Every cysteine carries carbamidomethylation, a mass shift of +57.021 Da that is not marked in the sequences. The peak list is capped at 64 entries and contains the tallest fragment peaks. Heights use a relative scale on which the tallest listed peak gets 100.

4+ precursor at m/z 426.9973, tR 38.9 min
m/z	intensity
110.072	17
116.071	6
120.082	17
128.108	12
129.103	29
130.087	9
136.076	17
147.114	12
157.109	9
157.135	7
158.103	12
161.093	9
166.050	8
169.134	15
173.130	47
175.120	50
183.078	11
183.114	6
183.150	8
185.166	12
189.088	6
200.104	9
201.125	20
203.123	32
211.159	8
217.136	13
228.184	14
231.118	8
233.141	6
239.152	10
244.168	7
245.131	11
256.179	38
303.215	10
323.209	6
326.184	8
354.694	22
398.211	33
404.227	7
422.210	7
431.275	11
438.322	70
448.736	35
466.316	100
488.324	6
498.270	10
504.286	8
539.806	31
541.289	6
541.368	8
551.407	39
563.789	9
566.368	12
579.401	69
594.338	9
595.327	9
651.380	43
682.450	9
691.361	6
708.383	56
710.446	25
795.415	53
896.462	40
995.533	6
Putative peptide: RVPILMVTSGGYQKR (99%)
Mods: none
Theoretical neutral mass: 1703.9505 Da
Precursor error: +5.6 ppm
Intensity explained: 74%
Source protein: Histone deacetylase 11 (HDAC11, Q96DB2)
Residues: 293-307
Precursor neutral mass: 1703.960 Da
Residues the ladder does not order: R1-V2, P3-I4
Interpreted peaks:
120.082  b2-NH3++
136.076  Y immonium
157.109  y1-H2O+
161.093  int(TS-CO)
173.130  int(VT-CO)
175.120  y1+
183.114  int(VT-H2O)
189.088  int(TS)
201.125  int(VT)
203.123  int(MV-CO)
217.136  int(LM-CO)
228.184  a2+
231.118  int(MV)
239.152  b2-NH3+
245.131  int(LM)
256.179  b2+
303.215  y2+
326.184  y5++
354.694  y6++
398.211  y7++
431.275  y3+
438.322  a4+
448.736  y8++
466.316  b4+
498.270  y9++
551.407  a5+
563.789  y10++
579.401  b5+
594.338  y4+
682.450  a6+
691.361  y6-NH3+
708.383  y6+
710.446  b6+
795.415  y7+
896.462  y8+
995.533  y9+

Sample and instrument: Origin (species): Homo sapiens. Proteins were digested with trypsin. Ions fragmented via HCD.